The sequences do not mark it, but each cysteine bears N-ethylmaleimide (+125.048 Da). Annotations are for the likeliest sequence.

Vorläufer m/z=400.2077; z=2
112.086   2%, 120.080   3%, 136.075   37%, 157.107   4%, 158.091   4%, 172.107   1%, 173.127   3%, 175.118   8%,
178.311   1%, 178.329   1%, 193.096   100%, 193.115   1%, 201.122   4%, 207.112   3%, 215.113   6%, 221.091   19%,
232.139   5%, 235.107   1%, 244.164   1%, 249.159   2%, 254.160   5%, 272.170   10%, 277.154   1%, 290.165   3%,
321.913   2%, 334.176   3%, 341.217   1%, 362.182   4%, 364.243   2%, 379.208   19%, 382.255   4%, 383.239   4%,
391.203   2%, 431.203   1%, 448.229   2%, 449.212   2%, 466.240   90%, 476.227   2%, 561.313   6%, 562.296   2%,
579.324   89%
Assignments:
112.086 imm. R-NH3
120.080 imm. F
136.075 imm. Y
157.107 y1-H2O
158.091 y1-NH3
173.127 int. LS-CO
175.118 y1
193.096 a2
201.122 int. LS
207.112 int. SF-CO
215.113 y2-NH3
221.091 b2
232.139 y2
235.107 int. SF
249.159 int. YL-CO
277.154 int. YL
290.165 y5^2
334.176 b3
362.182 y3-NH3
379.208 y3
391.203 parent-H2O^2
448.229 y4-H2O
449.212 y4-NH3
466.240 y4
561.313 y5-H2O
562.296 y5-NH3
579.324 y5
Proposed peptide: GYLSFGR
Match probability: 99%
Close rivals: -
Modified residues: none; Molecular formula: C37H54N10O10; Theoretical neutral mass: 798.4024 Da; Mass error: -2.0 ppm; Matched intensity: 92%; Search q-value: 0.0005; Residues the ladder does not order: G1-Y2

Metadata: The study covers Yarrowia lipolytica and Rhodotorula toruloides. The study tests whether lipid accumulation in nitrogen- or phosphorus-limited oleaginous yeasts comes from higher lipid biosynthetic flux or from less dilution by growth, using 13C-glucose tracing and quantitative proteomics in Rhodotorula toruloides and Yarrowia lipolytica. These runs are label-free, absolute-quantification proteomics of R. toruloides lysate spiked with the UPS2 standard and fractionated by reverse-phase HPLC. Sample conditions: strain: IFO0880; material: cells; method: label-free data-dependent acquisition, Orbitrap Fusion Lumos. Digest: trypsin. How were the ions fragmented? By HCD.